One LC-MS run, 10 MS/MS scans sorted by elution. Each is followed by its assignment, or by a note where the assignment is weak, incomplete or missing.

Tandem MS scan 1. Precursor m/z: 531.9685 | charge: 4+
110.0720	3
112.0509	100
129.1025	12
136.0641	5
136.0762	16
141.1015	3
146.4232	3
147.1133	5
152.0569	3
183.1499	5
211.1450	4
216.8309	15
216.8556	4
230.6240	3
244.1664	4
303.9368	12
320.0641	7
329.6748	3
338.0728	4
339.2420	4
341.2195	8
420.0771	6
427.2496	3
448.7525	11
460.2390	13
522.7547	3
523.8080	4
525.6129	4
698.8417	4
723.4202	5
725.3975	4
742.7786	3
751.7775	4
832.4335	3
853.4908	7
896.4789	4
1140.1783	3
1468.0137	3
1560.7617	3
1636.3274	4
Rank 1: MDNHRDSENSGDSGYPSEK [0.60]
Interpreted peaks: y1 = 147.11, y4 = 460.24, y4++ = 230.62, b14++ = 751.78, y1-H2O = 129.10, b14-H2O++ = 742.78, imm H = 110.07, imm Y = 136.08

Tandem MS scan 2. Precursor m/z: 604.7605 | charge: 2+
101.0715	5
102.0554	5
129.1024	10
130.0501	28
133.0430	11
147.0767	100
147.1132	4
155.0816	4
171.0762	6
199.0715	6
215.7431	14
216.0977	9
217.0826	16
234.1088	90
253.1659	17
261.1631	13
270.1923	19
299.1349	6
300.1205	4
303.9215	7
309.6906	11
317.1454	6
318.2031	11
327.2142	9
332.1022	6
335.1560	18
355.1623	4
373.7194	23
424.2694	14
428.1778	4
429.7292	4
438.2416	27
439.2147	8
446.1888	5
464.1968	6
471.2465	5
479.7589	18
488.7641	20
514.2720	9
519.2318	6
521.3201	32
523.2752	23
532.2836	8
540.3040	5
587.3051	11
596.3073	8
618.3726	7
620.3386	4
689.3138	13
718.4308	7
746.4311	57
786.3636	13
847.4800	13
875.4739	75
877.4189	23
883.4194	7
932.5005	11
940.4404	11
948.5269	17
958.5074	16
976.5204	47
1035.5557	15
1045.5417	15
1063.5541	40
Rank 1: GNC[+57.0215]PC[+57.0215]STGISR [0.90]
Source protein: Collagen alpha-4(VI) chain (Col6a4, A2AX52)
Interpreted peaks: y6 = 620.34, y8 = 877.42, y8++ = 439.21, y9++ = 519.23, b3 = 332.10, imm C(cam) = 133.04
Another precursor seems to contribute: LRGPPPQETSQ (2+), giving y1 = 147.08, y2 = 234.11, b2 = 270.19, b3 = 327.21, y3 = 335.16, b4 = 424.27, y4 = 464.20, b5 = 521.32, b6 = 618.37, y6 = 689.31, b7 = 746.43, y7 = 786.36, b8 = 875.47, y8 = 883.42, y9 = 940.44, b9 = 976.52, b10 = 1063.55

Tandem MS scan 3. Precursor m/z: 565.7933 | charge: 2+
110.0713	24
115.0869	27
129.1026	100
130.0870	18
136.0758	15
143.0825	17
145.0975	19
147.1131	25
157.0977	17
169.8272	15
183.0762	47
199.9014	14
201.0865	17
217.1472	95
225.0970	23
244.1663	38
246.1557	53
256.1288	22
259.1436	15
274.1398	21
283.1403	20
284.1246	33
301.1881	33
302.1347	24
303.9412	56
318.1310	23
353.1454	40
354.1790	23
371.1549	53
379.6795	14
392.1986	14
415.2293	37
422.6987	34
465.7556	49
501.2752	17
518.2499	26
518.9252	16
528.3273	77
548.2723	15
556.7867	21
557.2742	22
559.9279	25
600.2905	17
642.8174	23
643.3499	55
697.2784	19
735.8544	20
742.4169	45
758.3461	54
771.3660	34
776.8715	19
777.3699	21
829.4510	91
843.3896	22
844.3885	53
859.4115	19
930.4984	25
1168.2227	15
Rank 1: [+42.0106]-SATSVDQRPK [0.99]
Source protein: YTH domain-containing family protein 3 (Ythdf3, Q8BYK6)
Interpreted peaks: y1 = 147.11, y2 = 244.17, y4 = 528.33, y5 = 643.35, y6 = 742.42, y7 = 829.45, y7++ = 415.23, y8 = 930.50, y8++ = 465.76, y9++ = 501.28, b2 = 201.09, b3 = 302.13, y1-H2O = 129.10, y1-NH3 = 130.09, b2-H2O = 183.08, b3-H2O = 284.12, b4-H2O = 371.15, a3 = 274.14, precursor-H2O++ = 556.79, precursor-NH3++ = 557.27

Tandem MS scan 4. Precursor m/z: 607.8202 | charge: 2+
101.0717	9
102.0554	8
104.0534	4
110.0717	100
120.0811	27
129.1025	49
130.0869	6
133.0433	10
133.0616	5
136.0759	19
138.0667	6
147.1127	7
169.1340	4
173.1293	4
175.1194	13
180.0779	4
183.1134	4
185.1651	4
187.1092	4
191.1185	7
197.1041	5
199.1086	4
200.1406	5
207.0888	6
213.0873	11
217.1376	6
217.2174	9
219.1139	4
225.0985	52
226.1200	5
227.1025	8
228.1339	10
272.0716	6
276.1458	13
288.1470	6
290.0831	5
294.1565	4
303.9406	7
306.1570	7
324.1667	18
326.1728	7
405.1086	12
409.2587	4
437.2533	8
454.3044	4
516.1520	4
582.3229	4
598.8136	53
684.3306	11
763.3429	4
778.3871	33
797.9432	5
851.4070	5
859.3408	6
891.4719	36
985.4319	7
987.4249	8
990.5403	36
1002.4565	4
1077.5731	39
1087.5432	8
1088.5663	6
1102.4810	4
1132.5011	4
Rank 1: HSVIGSSC[+57.0215]VIR [0.99]
Source protein: Translation initiation factor eIF2B subunit gamma (Eif2b3, B1AUN2)
Interpreted peaks: y1 = 175.12, y7 = 778.39, y8 = 891.47, y9 = 990.54, y10 = 1077.57, b2 = 225.10, b3 = 324.17, b4 = 437.25, b2-H2O = 207.09, b3-H2O = 306.16, a2 = 197.10, a4 = 409.26, precursor-H2O++ = 598.81, internal SV = 187.11, imm H = 110.07, imm C(cam) = 133.04

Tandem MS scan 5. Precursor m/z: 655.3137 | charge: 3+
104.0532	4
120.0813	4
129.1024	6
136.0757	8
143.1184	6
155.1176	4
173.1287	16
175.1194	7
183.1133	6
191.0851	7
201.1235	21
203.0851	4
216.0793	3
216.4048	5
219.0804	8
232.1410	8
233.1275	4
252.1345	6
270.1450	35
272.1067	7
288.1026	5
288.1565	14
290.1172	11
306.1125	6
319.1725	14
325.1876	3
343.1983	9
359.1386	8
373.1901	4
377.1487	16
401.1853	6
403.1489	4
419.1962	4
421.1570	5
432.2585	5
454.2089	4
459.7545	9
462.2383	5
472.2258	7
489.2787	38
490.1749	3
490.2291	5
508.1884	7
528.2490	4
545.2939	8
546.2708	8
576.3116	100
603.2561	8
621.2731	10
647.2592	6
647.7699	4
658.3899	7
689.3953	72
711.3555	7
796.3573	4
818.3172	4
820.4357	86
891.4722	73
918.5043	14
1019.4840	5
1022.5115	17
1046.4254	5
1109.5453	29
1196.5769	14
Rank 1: DAKEDDSGLDPYIQELR [0.90]
Source protein: Uroporphyrinogen-III synthase (Uros, P51163)
Interpreted peaks: y1 = 175.12, y5 = 658.39, y7 = 918.50, y7++ = 459.75, b8 = 818.32, b10 = 1046.43, imm Y = 136.08
Another precursor seems to contribute: LSSMAMISGLSGR (2+), giving b2 = 201.12, y2 = 232.14, b3 = 288.16, y3 = 319.17, b4 = 419.20, y4 = 432.26, y5 = 489.28, b5 = 490.23, y6 = 576.31, b6 = 621.27, y7 = 689.40, y8 = 820.44, y9 = 891.47, y10 = 1022.51, y11 = 1109.55, y12 = 1196.58

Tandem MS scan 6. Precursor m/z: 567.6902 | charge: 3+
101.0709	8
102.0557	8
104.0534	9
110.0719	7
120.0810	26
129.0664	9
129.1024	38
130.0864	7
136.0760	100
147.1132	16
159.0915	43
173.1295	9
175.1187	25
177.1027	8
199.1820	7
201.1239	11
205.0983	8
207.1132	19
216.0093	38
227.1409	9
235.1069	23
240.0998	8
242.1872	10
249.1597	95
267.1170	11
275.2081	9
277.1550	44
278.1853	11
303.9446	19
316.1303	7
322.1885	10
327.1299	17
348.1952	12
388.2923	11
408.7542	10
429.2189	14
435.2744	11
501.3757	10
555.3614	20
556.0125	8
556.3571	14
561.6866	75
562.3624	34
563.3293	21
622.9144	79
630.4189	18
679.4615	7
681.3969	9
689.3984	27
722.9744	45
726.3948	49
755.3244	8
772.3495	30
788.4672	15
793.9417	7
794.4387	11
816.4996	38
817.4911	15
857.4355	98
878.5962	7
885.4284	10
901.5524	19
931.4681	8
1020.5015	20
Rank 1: QQSLPLRPIIPLVAR [0.90]
Source protein: TBC1 domain family, member 22B (Tbc1d22b, Q80VE5)
Interpreted peaks: y1 = 175.12, y5 = 555.36, y5++ = 278.19, y8 = 878.60, y11++ = 622.91, y12++ = 679.46, y13++ = 722.97, b2-NH3 = 240.10, b3-NH3 = 327.13, a1 = 101.07, precursor-H2O+++ = 561.69
Another precursor seems to contribute: LYMYQLFR (2+), giving b2 = 277.16, y2 = 322.19, y3 = 435.27, y4 = 563.33, y5 = 726.39, y6 = 857.44, y7 = 1020.50

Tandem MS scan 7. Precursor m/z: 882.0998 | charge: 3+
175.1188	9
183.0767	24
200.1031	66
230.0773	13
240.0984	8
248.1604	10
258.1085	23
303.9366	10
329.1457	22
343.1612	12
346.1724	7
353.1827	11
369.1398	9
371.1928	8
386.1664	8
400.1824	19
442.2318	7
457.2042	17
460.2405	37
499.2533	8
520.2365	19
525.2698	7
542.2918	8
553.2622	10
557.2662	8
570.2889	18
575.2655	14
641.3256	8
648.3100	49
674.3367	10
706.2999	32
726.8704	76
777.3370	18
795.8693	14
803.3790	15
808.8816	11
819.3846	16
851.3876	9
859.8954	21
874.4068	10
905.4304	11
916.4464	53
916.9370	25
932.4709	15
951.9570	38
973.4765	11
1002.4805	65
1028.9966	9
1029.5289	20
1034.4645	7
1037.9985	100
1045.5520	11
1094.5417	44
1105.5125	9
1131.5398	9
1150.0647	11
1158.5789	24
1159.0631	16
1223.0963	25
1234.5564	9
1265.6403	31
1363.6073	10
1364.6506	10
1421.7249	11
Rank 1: AQEQLATALQNLEEAEKAADESER [0.99]
Source protein: Tropomyosin alpha-4 chain (Tpm4, Q6IRU2)
Interpreted peaks: y1 = 175.12, y4 = 520.24, y6 = 706.30, y7 = 777.34, y8 = 905.43, y10 = 1105.51, y10++ = 553.26, y11 = 1234.56, y12 = 1363.61, y14++ = 795.87, y15++ = 859.90, y16++ = 916.45, y17++ = 951.96, y18++ = 1002.48, y19++ = 1038.00, y20++ = 1094.54, y21++ = 1158.58, y22++ = 1223.10, b2 = 200.10, b3 = 329.15, b4 = 457.20, b5 = 570.29, b6 = 641.33, y15-NH3++ = 851.39, y19-H2O++ = 1029.00, y21-NH3++ = 1150.06, b2-NH3 = 183.08, a5 = 542.29, internal QE-H2O = 240.10, internal QE = 258.11, internal EQL-H2O = 353.18, internal EQL = 371.19, internal QEQ = 386.17, internal EQLA = 442.23, internal QEQL = 499.25

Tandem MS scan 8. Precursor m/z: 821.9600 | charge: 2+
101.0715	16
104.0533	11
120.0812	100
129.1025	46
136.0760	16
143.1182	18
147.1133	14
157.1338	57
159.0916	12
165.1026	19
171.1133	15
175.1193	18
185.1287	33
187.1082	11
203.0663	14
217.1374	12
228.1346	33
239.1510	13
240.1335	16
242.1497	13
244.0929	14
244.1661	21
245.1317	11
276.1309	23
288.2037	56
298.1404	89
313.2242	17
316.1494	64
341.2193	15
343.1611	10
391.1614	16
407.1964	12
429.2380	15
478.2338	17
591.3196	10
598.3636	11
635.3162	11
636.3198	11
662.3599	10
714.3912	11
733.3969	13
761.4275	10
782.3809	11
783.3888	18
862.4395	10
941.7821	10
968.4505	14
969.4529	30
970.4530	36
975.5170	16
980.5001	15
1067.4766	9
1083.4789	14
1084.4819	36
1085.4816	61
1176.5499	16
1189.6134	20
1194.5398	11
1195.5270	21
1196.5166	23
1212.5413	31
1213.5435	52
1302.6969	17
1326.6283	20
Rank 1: AVGLLDVDVYGPSIPK [0.90]
Source protein: Iron-sulfur cluster transfer protein NUBPL (Nubpl, Q9CWD8)
Interpreted peaks: y1 = 147.11, y2 = 244.17, y6 = 598.36, y7 = 761.43, y9 = 975.52, y11 = 1189.61, y12 = 1302.70, b2 = 171.11, b3 = 228.13, b4 = 341.22, y1-H2O = 129.10, a2 = 143.12, a4 = 313.22, imm Y = 136.08
Another precursor seems to contribute: DSLLQDGEFTMDLR (2+), giving y1 = 175.12, b2 = 203.07, y2 = 288.20, b3 = 316.15, b4 = 429.24, y5 = 635.32, y8 = 968.45, y9 = 1083.48

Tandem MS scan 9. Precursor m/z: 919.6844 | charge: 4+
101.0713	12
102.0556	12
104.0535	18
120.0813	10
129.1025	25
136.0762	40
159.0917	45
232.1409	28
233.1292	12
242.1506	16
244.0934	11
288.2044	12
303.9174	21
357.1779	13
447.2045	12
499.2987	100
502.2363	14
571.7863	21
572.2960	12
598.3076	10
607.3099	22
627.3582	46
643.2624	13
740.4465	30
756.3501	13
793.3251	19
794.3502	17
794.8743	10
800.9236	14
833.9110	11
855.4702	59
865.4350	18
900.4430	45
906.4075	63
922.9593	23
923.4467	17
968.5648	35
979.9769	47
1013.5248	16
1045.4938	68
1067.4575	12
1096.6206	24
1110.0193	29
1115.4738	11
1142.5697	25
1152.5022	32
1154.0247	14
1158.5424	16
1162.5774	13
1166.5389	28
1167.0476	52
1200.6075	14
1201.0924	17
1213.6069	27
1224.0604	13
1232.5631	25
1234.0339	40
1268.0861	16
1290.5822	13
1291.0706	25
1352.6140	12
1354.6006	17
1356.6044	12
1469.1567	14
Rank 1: HGNPNSEGLPYWPVMDHDEQYLQLDIQPAVGR [0.90]
Source protein: Acylcarnitine hydrolase (Ces2c, Q91WG0)
Interpreted peaks: y2 = 232.14, y5 = 499.30, y6 = 627.36, y7 = 740.45, y8 = 855.47, y9 = 968.56, y10 = 1096.62, y20++ = 1162.58, b8 = 793.33, b9 = 906.41, b10++ = 502.24, b11 = 1166.54, b12 = 1352.61, b20++ = 1152.50, b21++ = 1234.03, b22++ = 1290.58, b23++ = 1354.60, internal LQ = 242.15, internal QLD = 357.18, internal PYW = 447.20, imm Q = 101.07, imm E = 102.06, imm M = 104.05, imm Y = 136.08, imm W = 159.09

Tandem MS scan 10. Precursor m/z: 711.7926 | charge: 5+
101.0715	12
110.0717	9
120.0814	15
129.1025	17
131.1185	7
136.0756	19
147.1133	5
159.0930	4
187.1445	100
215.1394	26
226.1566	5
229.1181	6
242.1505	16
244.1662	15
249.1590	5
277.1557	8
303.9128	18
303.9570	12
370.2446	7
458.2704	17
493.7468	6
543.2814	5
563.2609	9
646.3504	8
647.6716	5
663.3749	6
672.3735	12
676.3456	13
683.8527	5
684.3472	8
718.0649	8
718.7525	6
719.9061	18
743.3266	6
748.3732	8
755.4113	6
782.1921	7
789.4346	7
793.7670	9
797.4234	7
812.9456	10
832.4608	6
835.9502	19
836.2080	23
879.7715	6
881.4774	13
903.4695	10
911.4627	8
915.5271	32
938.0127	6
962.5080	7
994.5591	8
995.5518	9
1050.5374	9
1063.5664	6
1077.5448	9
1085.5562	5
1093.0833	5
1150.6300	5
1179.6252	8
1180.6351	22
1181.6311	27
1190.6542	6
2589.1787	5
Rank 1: TLTDLKLDYLDLYLIHWPQGLQPGKELFPK [0.90]
Source protein: Aldose reductase-related protein 2 (Akr1b8, P45377)
Interpreted peaks: y1 = 147.11, y2 = 244.17, y8 = 915.53, y8++ = 458.27, y13++ = 719.91, y14++ = 812.95, y15++ = 881.48, y16++ = 938.01, y17++ = 994.56, y17+++ = 663.37, y20+++ = 793.77, b2 = 215.14, b9 = 1063.57, b11++ = 646.35, y1-H2O = 129.10, y2-H2O = 226.16, y20-NH3++ = 1181.63, a2 = 187.14, internal DL = 229.12, internal LQ = 242.15, internal YL-CO = 249.16, internal YL = 277.16, internal PGKELF = 672.37, imm Q = 101.07, imm H = 110.07, imm F = 120.08, imm Y = 136.08, imm W = 159.09

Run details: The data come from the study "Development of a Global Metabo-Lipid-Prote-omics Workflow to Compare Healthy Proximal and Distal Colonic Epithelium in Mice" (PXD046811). Sampled organism(s): Mus musculus. Sample conditions: genotype: wild type; health: healthy. Protease for the digest: trypsin. Fragmentation was carried out by HCD, with Q Exactive HF-X as the instrument.